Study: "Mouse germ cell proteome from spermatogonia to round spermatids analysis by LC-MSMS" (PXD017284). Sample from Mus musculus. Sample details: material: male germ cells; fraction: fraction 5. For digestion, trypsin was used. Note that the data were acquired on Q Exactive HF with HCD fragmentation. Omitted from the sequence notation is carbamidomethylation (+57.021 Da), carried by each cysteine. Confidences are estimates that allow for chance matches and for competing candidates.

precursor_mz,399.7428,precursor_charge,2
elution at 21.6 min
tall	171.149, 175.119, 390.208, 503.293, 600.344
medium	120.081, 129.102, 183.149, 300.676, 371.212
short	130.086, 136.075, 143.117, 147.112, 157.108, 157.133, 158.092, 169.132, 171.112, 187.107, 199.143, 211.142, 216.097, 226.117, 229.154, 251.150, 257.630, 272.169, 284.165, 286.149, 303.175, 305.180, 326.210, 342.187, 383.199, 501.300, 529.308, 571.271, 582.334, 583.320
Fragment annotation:
600.344  y5+
390.208  y3+
503.293  y4+
171.149  a2+
175.119  y1+
183.149  PL-CO internal
300.676  y5++
211.142  PL internal
158.092  y1-NH3+
199.143  b2+
216.097  SQ internal
583.320  y5-NH3+
286.149  y2-NH3+
157.108  y1-H2O+
582.334  y5-H2O+
303.175  y2+
Possible identities:
#1 VVPLSQR: 0.99
Error: -6.1 ppm
Bond coverage: 5 of 6
Neutral mass: 797.471 Da
Stretches of unproven order: none